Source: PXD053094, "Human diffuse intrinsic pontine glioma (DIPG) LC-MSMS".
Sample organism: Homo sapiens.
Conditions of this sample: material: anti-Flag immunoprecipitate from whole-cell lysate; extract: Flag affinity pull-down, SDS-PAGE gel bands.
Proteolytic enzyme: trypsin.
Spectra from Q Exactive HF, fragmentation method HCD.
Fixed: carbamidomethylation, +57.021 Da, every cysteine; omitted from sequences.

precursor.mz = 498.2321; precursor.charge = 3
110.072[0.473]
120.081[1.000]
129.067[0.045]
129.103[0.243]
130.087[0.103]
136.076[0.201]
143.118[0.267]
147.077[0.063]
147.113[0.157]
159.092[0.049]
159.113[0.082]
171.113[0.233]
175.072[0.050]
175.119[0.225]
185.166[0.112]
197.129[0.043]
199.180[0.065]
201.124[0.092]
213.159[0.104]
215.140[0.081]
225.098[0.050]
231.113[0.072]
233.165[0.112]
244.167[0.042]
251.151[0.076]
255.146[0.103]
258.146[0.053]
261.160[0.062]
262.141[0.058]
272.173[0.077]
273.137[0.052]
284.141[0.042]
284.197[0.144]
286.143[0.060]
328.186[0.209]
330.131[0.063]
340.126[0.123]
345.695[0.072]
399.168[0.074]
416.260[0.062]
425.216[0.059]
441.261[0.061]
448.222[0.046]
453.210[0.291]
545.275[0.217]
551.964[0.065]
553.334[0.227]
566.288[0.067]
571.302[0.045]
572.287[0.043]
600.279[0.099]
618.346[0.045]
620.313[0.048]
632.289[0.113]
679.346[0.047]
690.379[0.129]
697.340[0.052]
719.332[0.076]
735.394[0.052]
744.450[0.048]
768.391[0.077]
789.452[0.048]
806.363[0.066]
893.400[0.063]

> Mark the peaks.
y1 147.113; y2 262.141; y3 448.222; y4 545.275; y4++ 273.137; y6 719.332; y7 806.363; y8 893.400; b2 225.098; b3 340.126; b4 453.210; b5 600.279; y1-H2O 129.103; y1-NH3 130.087; a4 425.216; a5 572.287; int PWD 399.168; imm(H) 110.072; imm(F) 120.081; imm(W) 159.092

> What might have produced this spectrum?
HSDLFSSSSPWDK [almost certain]

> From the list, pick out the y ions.
y1, y2, y3, y4, y6, y7 and y8.

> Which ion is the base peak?
m/z 120.081 is labelled imm(F), which refers to the immonium ion of phenylalanine.